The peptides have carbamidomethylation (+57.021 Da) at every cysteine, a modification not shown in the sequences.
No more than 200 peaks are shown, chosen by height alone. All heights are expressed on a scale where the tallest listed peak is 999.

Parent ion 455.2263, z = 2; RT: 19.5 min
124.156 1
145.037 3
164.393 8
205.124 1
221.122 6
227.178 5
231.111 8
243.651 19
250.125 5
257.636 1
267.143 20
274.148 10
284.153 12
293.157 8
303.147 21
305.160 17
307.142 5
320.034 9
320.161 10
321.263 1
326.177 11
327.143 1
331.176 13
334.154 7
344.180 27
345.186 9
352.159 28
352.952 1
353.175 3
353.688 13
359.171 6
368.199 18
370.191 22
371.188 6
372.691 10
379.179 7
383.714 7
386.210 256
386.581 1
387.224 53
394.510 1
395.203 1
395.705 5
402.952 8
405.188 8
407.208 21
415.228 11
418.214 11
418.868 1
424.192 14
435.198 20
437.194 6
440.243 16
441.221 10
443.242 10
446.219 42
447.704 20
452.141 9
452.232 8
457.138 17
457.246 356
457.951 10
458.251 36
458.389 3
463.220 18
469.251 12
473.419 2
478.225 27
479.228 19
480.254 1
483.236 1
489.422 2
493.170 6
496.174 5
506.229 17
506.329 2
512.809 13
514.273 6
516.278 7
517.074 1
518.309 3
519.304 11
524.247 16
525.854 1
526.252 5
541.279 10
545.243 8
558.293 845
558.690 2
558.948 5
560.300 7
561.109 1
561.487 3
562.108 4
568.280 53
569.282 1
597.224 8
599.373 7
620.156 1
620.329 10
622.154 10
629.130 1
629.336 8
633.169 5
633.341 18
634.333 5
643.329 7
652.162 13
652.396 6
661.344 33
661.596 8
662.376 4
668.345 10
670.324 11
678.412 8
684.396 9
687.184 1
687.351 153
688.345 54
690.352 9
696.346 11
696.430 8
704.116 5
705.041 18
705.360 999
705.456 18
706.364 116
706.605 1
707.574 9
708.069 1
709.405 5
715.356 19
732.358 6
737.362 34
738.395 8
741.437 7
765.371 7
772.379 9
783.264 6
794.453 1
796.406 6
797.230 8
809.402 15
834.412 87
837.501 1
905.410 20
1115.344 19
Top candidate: GFFTAPNR
Est. probability: 99%
Modifications: none; Chemical formula: C42H60N12O11; Mass error: -13.6 ppm; Share of listed intensity explained: 71%; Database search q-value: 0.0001; From protein: Catalase (PDIGIT_LOCUS8068, A0A9W4UIM9); Residues: 463-470; Residues the ladder does not order: G1-F2, P6-R8
Fragment annotation: [(386.210, "y3+"), (457.246, "y4+"), (558.293, "y5+"), (705.360, "y6+"), (352.159, "b3+"), (524.247, "b5+"), (368.199, "y3-H2O+"), (687.351, "y6-H2O+"), (344.180, "y6-H2O++"), (834.412, "y7-H2O+"), (334.154, "b3-H2O+"), (435.198, "b4-H2O+"), (506.229, "b5-H2O+"), (446.219, "precursor-H2O++"), (458.251, "y4+ 13C"), (706.364, "y6+ 13C")]

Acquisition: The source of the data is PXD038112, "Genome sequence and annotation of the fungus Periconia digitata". Sample: Periconia digitata. Sample conditions: strain: Y3 (CNCM I-4278); material: mycelium. The protein sample was treated with trypsin for digestion. Measured on timsTOF Pro.